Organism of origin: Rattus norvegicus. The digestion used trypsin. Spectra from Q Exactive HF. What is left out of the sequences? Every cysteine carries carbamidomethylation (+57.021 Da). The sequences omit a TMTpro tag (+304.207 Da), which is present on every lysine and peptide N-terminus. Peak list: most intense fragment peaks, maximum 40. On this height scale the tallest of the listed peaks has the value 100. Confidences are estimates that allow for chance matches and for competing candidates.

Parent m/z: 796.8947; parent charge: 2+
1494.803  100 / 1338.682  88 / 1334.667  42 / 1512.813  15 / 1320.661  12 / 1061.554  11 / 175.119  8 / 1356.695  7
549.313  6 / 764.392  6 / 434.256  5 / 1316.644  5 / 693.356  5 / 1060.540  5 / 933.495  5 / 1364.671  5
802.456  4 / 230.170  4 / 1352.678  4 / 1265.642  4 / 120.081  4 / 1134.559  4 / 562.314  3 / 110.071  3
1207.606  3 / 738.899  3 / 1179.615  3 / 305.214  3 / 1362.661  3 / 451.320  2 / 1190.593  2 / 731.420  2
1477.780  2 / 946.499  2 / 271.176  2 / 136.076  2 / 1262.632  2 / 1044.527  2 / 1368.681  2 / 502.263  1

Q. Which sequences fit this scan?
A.
- EQMAIS[Phospho]GGFIR, 0.99

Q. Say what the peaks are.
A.
175.119  y1+
549.313  y5+
434.256  b1+
562.314  b2+
693.356  b3+
764.392  b4+
271.176  y2-NH3+
731.420  y7-H3PO4+
802.456  y8-H3PO4+
933.495  y9-H3PO4+
1061.554  y10-H3PO4+
946.499  b6-H3PO4+
1060.540  b8-H3PO4+
1207.606  b9-H3PO4+
120.081  immonium F
305.214  whole tag

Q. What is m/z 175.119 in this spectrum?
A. The peak at m/z 175.119 is assigned to y1+, which represents the last residue (R), charge 1+.

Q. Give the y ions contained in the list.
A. y1 and y5.